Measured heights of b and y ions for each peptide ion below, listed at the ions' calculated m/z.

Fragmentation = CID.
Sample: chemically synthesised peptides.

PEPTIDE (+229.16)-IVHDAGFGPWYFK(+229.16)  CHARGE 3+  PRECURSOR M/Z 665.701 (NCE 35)
{523.3442, 100.0} "y2"
{736.8798, 86.0} "b11++"
{686.4075, 80.0} "y3"
{1026.5610, 67.0} "y6"
{969.5396, 62.0} "y5"
{513.7822, 54.0} "b8++"
{411.7372, 43.0} "b6++"
{485.2714, 43.0} "b7++"
{376.2757, 33.0} "y1"
{655.3481, 29.0} "b10++"
{810.4141, 26.0} "b12++"
{347.7079, 16.0} "b4++"
{872.4868, 14.0} "y4"
{383.2265, 13.0} "b5++"
{822.4671, 12.0} "b6"
{694.4086, 10.0} "b4"
{765.4457, 10.0} "b5"
{562.3085, 9.0} "b9++"
{442.3227, 8.0} "b2"
{579.3816, 7.0} "b3"
{587.3184, 7.0} "y7++"
{651.3477, 7.0} "y9++"
{615.8291, 5.0} "y8++"
{290.1944, 3.0} "b3++"
{343.2543, 3.0} "b1"
{1230.6509, 3.0} "y8"
{436.7470, 2.0} "y4++"
{708.8611, 2.0} "y10++"
{777.3906, 2.0} "y11++"
{1173.6294, 2.0} "y7"

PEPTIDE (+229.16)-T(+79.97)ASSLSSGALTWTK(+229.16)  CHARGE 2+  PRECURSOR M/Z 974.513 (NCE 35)
{943.4335, 100.0} "b7"
{376.2757, 33.8} "y1"
{663.4027, 20.6} "y3"
{764.4504, 19.1} "y4"
{1537.8423, 19.1} "y13"
{1179.6571, 17.6} "y9"
{877.5345, 16.2} "y5"
{1092.6251, 14.7} "y8"
{1005.5930, 13.2} "y7"
{1292.7412, 13.2} "y10"
{411.1842, 10.3} "b1"
{477.3234, 10.3} "y2"
{1379.7732, 10.3} "y11"
{1572.7509, 10.3} "b13"
{1466.8052, 8.8} "y12"
{769.3694, 7.3} "b5"
{1184.5762, 7.3} "b10"
{1071.4921, 5.9} "b9"
{482.2213, 4.4} "b2"
{856.4015, 4.4} "b6"
{569.2534, 2.9} "b3"
{590.3322, 2.9} "y9++"
{646.8742, 2.9} "y10++"
{656.2854, 2.9} "b4"
{690.3903, 2.9} "y11++"
{1000.4550, 2.9} "b8"
{1471.7031, 2.9} "b12"
{503.3002, 1.5} "y7++"
{546.8162, 1.5} "y8++"
{1285.6238, 1.5} "b11"

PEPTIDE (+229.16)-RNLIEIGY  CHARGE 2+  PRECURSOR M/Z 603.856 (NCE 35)
{428.2661, 100.0} "b5++"
{513.3189, 91.0} "b7++"
{484.8082, 36.0} "b6++"
{855.5250, 23.0} "b5"
{594.3134, 15.0} "y5"
{363.7448, 10.0} "b4++"
{726.4824, 9.0} "b4"
{239.1026, 7.0} "y2"
{968.6090, 7.0} "b6"
{1025.6305, 5.0} "b7"
{182.0812, 3.0} "y1"
{386.2713, 3.0} "b1"
{500.3142, 3.0} "b2"
{613.3983, 3.0} "b3"
{352.1867, 2.0} "y3"

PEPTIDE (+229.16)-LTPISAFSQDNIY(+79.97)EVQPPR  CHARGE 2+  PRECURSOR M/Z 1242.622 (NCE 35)
{1195.5507, 100.0} "y9"
{1289.6938, 75.0} "b10"
{959.5764, 32.0} "b7"
{1525.6682, 29.0} "y12"
{444.3019, 26.0} "b2"
{654.4388, 23.0} "b4"
{812.5079, 22.0} "b6"
{1672.7367, 22.0} "y13"
{369.2245, 21.0} "y3"
{1830.8058, 20.0} "y15"
{968.4237, 19.0} "y7"
{1310.5776, 19.0} "y10"
{1403.7368, 16.0} "b11"
{1174.6670, 15.0} "b9"
{741.4708, 14.0} "b5"
{1046.6084, 14.0} "b8"
{1516.8209, 14.0} "b12"
{1943.8899, 12.0} "y16"
{497.2831, 11.0} "y4"
{725.3940, 11.0} "y6"
{1743.7738, 11.0} "y14"
{1987.9615, 11.0} "b15"
{596.3515, 10.0} "y5"
{1081.5078, 10.0} "y8"
{1888.8932, 7.0} "b14"
{1020.9750, 5.0} "y17++"
{1759.8506, 4.0} "b13"
{655.7925, 3.0} "y10++"
{1071.4988, 3.0} "y18++"
{915.9066, 2.0} "y15++"
{541.3547, 1.0} "b3"
{972.4486, 1.0} "y16++"

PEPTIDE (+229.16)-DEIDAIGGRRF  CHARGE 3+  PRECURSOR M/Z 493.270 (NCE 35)
{388.7299, 100.0} "y7++"
{702.3508, 48.8} "b4"
{773.3879, 10.7} "b5"
{474.2397, 7.1} "b2"
{587.3238, 6.0} "b3"
{567.3067, 4.8} "y10++"
{345.1971, 3.6} "b1"
{502.7854, 3.6} "y9++"
{446.2434, 2.4} "y8++"
{578.8116, 2.4} "b9++"
{592.3314, 1.2} "y5"

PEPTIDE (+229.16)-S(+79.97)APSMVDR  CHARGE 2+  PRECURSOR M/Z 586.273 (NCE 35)
{997.4263, 100.0} "b7"
{775.3767, 95.0} "y7"
{565.2584, 91.0} "b3"
{704.3396, 85.0} "y6"
{397.1686, 57.0} "b1"
{520.2548, 56.0} "y4"
{175.1190, 53.0} "y1"
{290.1459, 28.0} "y2"
{882.3994, 26.0} "b6"
{783.3309, 25.0} "b5"
{304.1471, 14.0} "y5++"
{389.2143, 13.0} "y3"
{468.2057, 12.0} "b2"
{607.2868, 12.0} "y5"
{260.6310, 8.0} "y4++"
{388.1920, 8.0} "y7++"
{352.6734, 4.0} "y6++"

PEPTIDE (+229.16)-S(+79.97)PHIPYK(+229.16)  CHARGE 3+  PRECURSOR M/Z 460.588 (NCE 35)
{636.3918, 100.0} "y3"
{316.1438, 97.0} "b3++"
{318.6996, 85.0} "y3++"
{372.6858, 57.0} "b4++"
{492.2974, 52.0} "y6++"
{376.2757, 50.0} "y1"
{443.7710, 40.0} "y5++"
{397.1686, 35.0} "b1"
{375.2416, 27.0} "y4++"
{744.3643, 26.0} "b4"
{631.2803, 18.0} "b3"
{539.3391, 16.0} "y2"
{421.2122, 12.0} "b5++"
{502.7438, 10.0} "b6++"
{749.4759, 8.0} "y4"
{494.2213, 5.0} "b2"
{188.6415, 2.0} "y1++"
{270.1732, 1.0} "y2++"

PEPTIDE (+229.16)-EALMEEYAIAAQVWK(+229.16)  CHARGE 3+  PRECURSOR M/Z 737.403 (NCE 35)
{562.3550, 100.0} "y2"
{376.2757, 30.2} "y1"
{661.4235, 15.1} "y3"
{789.4821, 11.3} "y4"
{704.3953, 5.7} "y10++"
{860.5192, 5.7} "y5"
{1166.5601, 5.7} "b8"
{1279.6442, 5.7} "b9"
{674.3745, 3.8} "b4"
{931.5563, 3.8} "y6"
{522.8238, 1.9} "y7++"
{558.3423, 1.9} "y8++"
{932.4597, 1.9} "b6"

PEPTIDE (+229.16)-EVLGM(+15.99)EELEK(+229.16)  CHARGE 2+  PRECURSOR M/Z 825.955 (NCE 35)
{359.2128, 100.0} "b1"
{376.2757, 100.0} "y1"
{458.2812, 100.0} "b2"
{571.3653, 100.0} "b3"
{747.4450, 100.0} "y4"
{1080.5444, 100.0} "y7"
{618.4024, 50.0} "y3"
{1193.6285, 50.0} "y8"
{1275.6340, 50.0} "b9"

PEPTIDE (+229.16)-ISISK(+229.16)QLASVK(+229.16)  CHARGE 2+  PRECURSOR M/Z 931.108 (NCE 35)
{543.3704, 100.0} "b3"
{430.2863, 72.0} "b2"
{1299.8401, 51.0} "b8"
{376.2757, 49.0} "y1"
{759.9846, 45.0} "y10++"
{1518.9619, 42.0} "y10"
{633.4133, 39.0} "y4"
{1485.9404, 37.0} "b10"
{1318.8458, 35.0} "y8"
{562.3762, 33.0} "y3"
{1228.8030, 33.0} "b7"
{1115.7189, 27.0} "b6"
{693.9397, 22.0} "b9++"
{746.4974, 22.0} "y5"
{874.5559, 21.0} "y6"
{1386.8721, 21.0} "b9"
{659.9266, 18.0} "y8++"
{475.3441, 17.0} "y2"
{614.9051, 16.0} "b7++"
{987.6603, 16.0} "b5"
{743.4739, 15.0} "b10++"
{343.2543, 14.0} "b1"
{1231.8138, 14.0} "y7"
{650.4236, 11.0} "b8++"
{716.4686, 11.0} "y9++"
{630.4024, 10.0} "b4"
{1431.9299, 10.0} "y9"
{558.3631, 7.0} "b6++"
{616.4105, 7.0} "y7++"
{494.3338, 1.0} "b5++"

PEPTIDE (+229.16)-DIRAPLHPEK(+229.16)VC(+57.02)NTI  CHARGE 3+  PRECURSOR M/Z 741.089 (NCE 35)
{720.3975, 100.0} "y10++"
{939.0351, 64.4} "y14++"
{1032.6152, 61.6} "b7"
{516.8112, 34.3} "b7++"
{663.8555, 32.9} "y9++"
{595.3260, 28.8} "y8++"
{1189.6448, 26.0} "y8"
{345.1971, 23.3} "b1"
{629.8589, 12.3} "b9++"
{685.4194, 11.0} "b4"
{963.5494, 8.2} "y6"
{882.4930, 6.8} "y13++"
{808.4879, 5.5} "b10++"
{858.0220, 5.5} "b11++"
{895.5563, 5.5} "b6"
{614.3823, 4.1} "b3"
{768.9240, 4.1} "y11++"
{804.4425, 4.1} "y12++"
{995.0588, 4.1} "b13++"
{1326.7037, 4.1} "y9"
{307.6948, 2.7} "b3++"
{448.2818, 2.7} "b6++"
{458.2812, 2.7} "b2"
{565.3376, 2.7} "b8++"
{507.2232, 1.4} "y4"
{546.7997, 1.4} "y7++"
{606.2916, 1.4} "y5"
{938.0374, 1.4} "b12++"
{1092.5920, 1.4} "y7"
{1258.7106, 1.4} "b9"

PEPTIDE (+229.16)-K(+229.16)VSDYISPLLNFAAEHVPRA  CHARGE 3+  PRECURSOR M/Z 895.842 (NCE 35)
{850.4530, 100.0} "y8"
{731.4395, 48.9} "b9++"
{444.7814, 46.7} "b4++"
{626.3711, 45.6} "b7++"
{1122.6251, 42.2} "b16++"
{717.8962, 36.7} "y13++"
{845.0030, 36.7} "b11++"
{582.8551, 32.2} "b6++"
{1111.5643, 32.2} "y10"
{708.3787, 30.0} "y6"
{817.9543, 28.9} "y15++"
{1172.1593, 27.8} "b17++"
{787.9816, 25.6} "b10++"
{1054.0956, 23.3} "b15++"
{918.5372, 18.9} "b12++"
{1251.7349, 18.9} "b7"
{343.2088, 17.8} "y3"
{579.3362, 17.8} "y5"
{674.8975, 17.8} "b8++"
{761.4122, 17.8} "y14++"
{773.5286, 17.8} "b3"
{779.4158, 17.8} "y7"
{1434.7852, 17.8} "y13"
{669.3699, 14.4} "y12++"
{1051.6188, 14.4} "b5"
{1224.6484, 14.4} "y11"
{526.3130, 13.3} "b5++"
{686.4965, 13.3} "b2"
{954.0558, 13.3} "b13++"
{1164.7029, 12.2} "b6"
{997.5214, 11.1} "y9"
{989.5743, 10.0} "b14++"
{442.2773, 8.9} "y4"
{587.4281, 8.9} "b1"
{556.2858, 7.8} "y10++"
{888.5555, 7.8} "b4"
{1521.8173, 7.8} "y14"
{1634.9012, 7.8} "y15"
{612.8278, 6.7} "y11++"
{1337.7324, 6.7} "y12"
{1220.6857, 5.6} "b18++"
{387.2679, 4.4} "b3++"
{499.2643, 4.4} "y9++"
{956.9995, 4.4} "y17++"
{1461.8717, 3.3} "b9"
{1797.9646, 3.3} "y16"
{294.2177, 2.2} "b1++"
{354.6930, 2.2} "y6++"
{1000.5154, 2.2} "y18++"
{1574.9558, 2.2} "b10"
{390.2116, 1.1} "y7++"
{425.7301, 1.1} "y8++"
{1836.0671, 1.1} "b12"